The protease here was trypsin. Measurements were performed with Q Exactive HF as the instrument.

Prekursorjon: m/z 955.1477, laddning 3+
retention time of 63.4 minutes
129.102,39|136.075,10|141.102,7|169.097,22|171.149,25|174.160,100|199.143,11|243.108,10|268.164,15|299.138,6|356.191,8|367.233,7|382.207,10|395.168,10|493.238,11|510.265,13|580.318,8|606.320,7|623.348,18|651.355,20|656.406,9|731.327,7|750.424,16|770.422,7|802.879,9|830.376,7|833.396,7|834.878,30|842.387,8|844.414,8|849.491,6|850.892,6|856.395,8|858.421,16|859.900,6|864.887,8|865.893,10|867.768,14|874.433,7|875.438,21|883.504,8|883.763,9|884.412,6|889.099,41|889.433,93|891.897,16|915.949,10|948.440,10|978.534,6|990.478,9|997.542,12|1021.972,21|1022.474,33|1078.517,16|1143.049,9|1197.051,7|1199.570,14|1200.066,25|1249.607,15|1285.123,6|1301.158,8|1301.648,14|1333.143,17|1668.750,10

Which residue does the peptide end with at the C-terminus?
It is lysine (K).

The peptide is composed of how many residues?
25 residues long.

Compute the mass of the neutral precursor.
Neutral mass = 3 × (m/z − 1.00728) = 2862.421 Da.

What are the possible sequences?
VVPAVNQIFLNPSDM[Oxidation]EDEVVAYNRK (prob. 99%)

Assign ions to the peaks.
889.433 = y23+++ iso1, 889.099 = y23+++, 129.102 = y1-H2O, 1022.474 = y17++ iso1, 834.878 = y14++, 1200.066 = y20++ iso1, 171.149 = a2, 1021.972 = y17++, 651.355 = y5, 623.348 = int PAVNQI, 1333.143 = y23++, 1078.517 = y18++, 891.897 = y15++, 750.424 = y6, 268.164 = int VPA, 1199.570 = y20++, 510.265 = int PAVNQ, 199.143 = b2, 382.207 = int PAVN, 1668.750 = y14, 136.075 = immonium Y, 948.440 = y16++, 802.879 = y14-CH4SO++, 356.191 = int NQI, 580.318 = y4, 367.233 = b4, 859.900 = y15-CH4SO++, 978.534 = y8, 849.491 = y7